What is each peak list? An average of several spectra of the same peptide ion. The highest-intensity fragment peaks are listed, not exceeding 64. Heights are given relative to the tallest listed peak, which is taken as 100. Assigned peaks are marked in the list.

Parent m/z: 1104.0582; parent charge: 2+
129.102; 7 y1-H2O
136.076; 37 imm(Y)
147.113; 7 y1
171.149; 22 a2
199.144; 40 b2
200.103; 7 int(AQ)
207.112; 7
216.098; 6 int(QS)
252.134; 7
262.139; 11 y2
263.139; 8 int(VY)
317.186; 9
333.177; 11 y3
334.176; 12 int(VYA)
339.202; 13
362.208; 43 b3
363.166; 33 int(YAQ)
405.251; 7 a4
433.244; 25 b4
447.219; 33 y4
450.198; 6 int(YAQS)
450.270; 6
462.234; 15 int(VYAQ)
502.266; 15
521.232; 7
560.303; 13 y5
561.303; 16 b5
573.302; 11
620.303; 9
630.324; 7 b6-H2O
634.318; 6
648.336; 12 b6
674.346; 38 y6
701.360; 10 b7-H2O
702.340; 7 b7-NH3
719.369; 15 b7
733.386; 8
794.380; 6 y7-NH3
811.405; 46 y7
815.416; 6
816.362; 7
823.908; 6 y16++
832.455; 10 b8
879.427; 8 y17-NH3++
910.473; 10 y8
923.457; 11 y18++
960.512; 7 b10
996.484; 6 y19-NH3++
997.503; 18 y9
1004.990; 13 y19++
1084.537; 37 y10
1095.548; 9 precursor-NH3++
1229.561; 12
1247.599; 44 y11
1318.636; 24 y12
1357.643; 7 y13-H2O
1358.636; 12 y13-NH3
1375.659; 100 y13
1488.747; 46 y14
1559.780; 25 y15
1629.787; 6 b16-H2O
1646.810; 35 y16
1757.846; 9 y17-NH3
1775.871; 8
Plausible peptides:
1. VVYAQSALGAYSSVHNINADK, 99%
Molecular formula: C97H151N27O32; Bond coverage: 19 of 20; Residues the ladder does not order: none

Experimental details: The sample analysed here came from Escherichia coli. Fragmentation type: HCD.